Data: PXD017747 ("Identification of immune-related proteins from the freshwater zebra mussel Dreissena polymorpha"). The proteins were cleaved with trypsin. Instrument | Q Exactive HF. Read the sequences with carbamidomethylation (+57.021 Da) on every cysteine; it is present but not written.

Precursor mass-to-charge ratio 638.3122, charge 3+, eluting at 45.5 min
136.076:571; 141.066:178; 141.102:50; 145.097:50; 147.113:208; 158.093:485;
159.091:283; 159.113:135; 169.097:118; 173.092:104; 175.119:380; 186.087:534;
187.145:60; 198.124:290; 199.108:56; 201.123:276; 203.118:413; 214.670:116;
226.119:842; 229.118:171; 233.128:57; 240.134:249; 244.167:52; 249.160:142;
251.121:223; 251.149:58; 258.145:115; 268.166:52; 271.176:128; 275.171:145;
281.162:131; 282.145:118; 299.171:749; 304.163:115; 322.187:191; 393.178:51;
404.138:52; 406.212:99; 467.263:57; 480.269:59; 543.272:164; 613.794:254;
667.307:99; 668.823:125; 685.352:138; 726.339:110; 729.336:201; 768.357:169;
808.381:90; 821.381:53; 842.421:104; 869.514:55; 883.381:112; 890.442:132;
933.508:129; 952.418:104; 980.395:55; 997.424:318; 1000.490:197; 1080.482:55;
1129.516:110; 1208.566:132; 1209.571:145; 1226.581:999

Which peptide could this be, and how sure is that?
NALYPQPEGTLGEHMQK
Probability correct: 0.99

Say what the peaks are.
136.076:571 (immonium Y); 141.066:178 (unassigned); 141.102:50 (unassigned); 145.097:50 (unassigned); 147.113:208 (y_1); 158.093:485 (a_2);
159.091:283 (unassigned); 159.113:135 (unassigned); 169.097:118 (unassigned); 173.092:104 (unassigned); 175.119:380 (unassigned); 186.087:534 (b_2);
187.145:60 (unassigned); 198.124:290 (internal PQ-CO); 199.108:56 (unassigned); 201.123:276 (unassigned); 203.118:413 (unassigned); 214.670:116 (unassigned);
226.119:842 (internal PQ); 229.118:171 (unassigned); 233.128:57 (unassigned); 240.134:249 (unassigned); 244.167:52 (unassigned); 249.160:142 (unassigned);
251.121:223 (unassigned); 251.149:58 (unassigned); 258.145:115 (y_2-NH3); 268.166:52 (unassigned); 271.176:128 (a_3); 275.171:145 (y_2);
281.162:131 (b_3-H2O); 282.145:118 (b_3-NH3); 299.171:749 (b_3); 304.163:115 (unassigned); 322.187:191 (unassigned); 393.178:51 (unassigned);
404.138:52 (unassigned); 406.212:99 (y_3); 467.263:57 (unassigned); 480.269:59 (unassigned); 543.272:164 (y_4); 613.794:254 (y_11^2+);
667.307:99 (unassigned); 668.823:125 (y_12-H2O^2+); 685.352:138 (unassigned); 726.339:110 (unassigned); 729.336:201 (y_6); 768.357:169 (unassigned);
808.381:90 (unassigned); 821.381:53 (unassigned); 842.421:104 (y_7); 869.514:55 (unassigned); 883.381:112 (unassigned); 890.442:132 (unassigned);
933.508:129 (unassigned); 952.418:104 (unassigned); 980.395:55 (unassigned); 997.424:318 (unassigned); 1000.490:197 (y_9); 1080.482:55 (unassigned);
1129.516:110 (unassigned); 1208.566:132 (y_11-H2O); 1209.571:145 (y_11-H2O M+1); 1226.581:999 (y_11)

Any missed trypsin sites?
None present.

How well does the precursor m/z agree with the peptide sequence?
Expected m/z 638.3122; deviation -0.1 ppm.

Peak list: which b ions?
b2 and b3.